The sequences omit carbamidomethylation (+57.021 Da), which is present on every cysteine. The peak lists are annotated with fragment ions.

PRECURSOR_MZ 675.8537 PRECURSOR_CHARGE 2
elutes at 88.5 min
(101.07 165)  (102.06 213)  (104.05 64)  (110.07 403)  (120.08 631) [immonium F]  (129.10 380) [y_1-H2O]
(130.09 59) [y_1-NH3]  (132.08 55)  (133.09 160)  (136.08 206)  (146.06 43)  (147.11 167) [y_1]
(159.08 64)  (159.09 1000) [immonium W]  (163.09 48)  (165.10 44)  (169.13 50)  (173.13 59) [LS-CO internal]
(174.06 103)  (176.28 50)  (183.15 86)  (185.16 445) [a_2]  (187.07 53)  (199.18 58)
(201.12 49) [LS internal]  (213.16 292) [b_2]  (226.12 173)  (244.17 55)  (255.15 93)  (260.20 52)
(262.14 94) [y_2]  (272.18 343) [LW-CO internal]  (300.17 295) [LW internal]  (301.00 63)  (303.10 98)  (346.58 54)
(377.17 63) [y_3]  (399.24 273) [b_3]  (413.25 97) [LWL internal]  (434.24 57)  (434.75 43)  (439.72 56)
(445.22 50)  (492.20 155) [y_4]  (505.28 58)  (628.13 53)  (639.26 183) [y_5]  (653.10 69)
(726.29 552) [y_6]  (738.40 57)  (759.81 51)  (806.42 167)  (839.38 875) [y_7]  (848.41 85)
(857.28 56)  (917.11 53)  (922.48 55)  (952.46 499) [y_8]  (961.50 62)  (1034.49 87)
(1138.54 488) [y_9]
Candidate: VLWLLSFDDDK, probability 0.99
Formula: C64H95N13O19; Calculated monoisotopic mass: 1349.6867 Da; Precursor error: +4.5 ppm; Measured neutral mass: 1349.693 Da; Residues whose order the peaks leave open: V1-L2

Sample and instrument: organism=Homo sapiens. Conditions of this sample: strain: U2OS; treatment: untreated; time: 0 h; extract: His10-SUMO-2 conjugate purification (denaturing). Proteins were proteolysed with trypsin. Fragmentation used: HCD.